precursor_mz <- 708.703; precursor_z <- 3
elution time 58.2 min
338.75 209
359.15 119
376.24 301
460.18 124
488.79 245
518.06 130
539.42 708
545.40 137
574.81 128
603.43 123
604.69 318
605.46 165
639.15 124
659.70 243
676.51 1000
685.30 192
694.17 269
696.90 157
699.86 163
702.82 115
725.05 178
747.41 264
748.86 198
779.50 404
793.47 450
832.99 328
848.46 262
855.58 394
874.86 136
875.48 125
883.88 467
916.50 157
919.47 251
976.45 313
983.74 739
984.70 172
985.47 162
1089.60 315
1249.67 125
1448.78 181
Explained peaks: 376.24: y1 +K(+229.16), 539.42: y2 +Y, 676.51: y3 +H, 338.75: y3 2+, 747.41: y4 +A, 875.48: y5 +Q, 574.81: y7 2+ +LC(+57.02), 603.43: y8 2+ +G, 639.15: y9 2+ +A, 748.86: y11 2+ +GY, 832.99: y13 2+ +PA, 883.88: y14 2+ +T, 359.15: b1 +(+229.16)-E, 685.30: b5, 848.46: b6 +Y, 919.47: b7 +A, 976.45: b8 +G, 488.79: b8 2+, 1089.60: b9 +L, 545.40: b9 2+, 1249.67: b10 +C(+57.02), 1448.78: b12 +QA, 725.05: b12 2+, 793.47: b13 2+ +H, 460.18: b2 or b7 2+, 702.82: prec-H2O 3+
Assignment: (+229.16)-ETPAGYAGLC(+57.02)QAHYK(+229.16)
Match probability: 0.99
PTMs: a TMT 6/10/11-plex tag on the N-terminus, carbamidomethylation on C10 and a TMT 6/10/11-plex tag on K15
Calculated mass: 2123.0876 Da
Matched intensity: 66%
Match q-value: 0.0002
From protein: E3 ubiquitin-protein ligase RNF31 (RNF31, Q96EP0)
Taxon: Homo sapiens
Neutral mass: 2123.087 Da
Residues whose order the peaks leave open: P3-A4

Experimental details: Sample from Homo sapiens. Enzyme used for proteolysis: trypsin. Which instrument and fragmentation? Orbitrap Fusion Lumos and CID. Fragments were measured at unit resolution, so match them within 0.5 m/z.